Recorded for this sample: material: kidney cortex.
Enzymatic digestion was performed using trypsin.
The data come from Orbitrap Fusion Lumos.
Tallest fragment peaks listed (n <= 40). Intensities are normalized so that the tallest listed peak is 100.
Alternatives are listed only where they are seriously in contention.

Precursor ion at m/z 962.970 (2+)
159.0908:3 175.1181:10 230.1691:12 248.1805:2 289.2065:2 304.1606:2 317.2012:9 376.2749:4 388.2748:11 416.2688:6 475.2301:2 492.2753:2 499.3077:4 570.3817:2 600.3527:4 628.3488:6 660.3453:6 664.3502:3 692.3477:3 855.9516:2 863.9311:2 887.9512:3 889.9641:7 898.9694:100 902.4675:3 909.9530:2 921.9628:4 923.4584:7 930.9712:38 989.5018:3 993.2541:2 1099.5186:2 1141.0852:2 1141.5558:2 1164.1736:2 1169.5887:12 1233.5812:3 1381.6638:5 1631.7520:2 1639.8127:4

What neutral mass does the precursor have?
1923.925 Da, i.e. (m/z − 1.00728) × 2.

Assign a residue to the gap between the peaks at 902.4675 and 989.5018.
The observed gap, 87.0343, agrees with the residue mass of serine (S), 87.0320.

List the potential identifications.
(+229.16)-SVM(+15.99)EPM(+15.99)SLEAWLDR (99%)

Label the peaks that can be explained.
m/z 159.0908: imm. W
m/z 175.1181: y1
m/z 230.1691: cleaved tag
m/z 289.2065: a1
m/z 317.2012: b1
m/z 388.2748: a2
m/z 416.2688: b2
m/z 499.3077: b3-64
m/z 628.3488: b4-64
m/z 660.3453: y5
m/z 664.3502: a4
m/z 692.3477: b4
m/z 902.4675: y7
m/z 930.9712: p-64^2+
m/z 989.5018: y8
m/z 1169.5887: y10-64
m/z 1233.5812: y10

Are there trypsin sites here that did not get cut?
Missed cleavages: none.

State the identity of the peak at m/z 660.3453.
m/z 660.3453 is y5: the last 5 residues (AWLDR), charge 1+.

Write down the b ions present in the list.
b1, b2 and b4.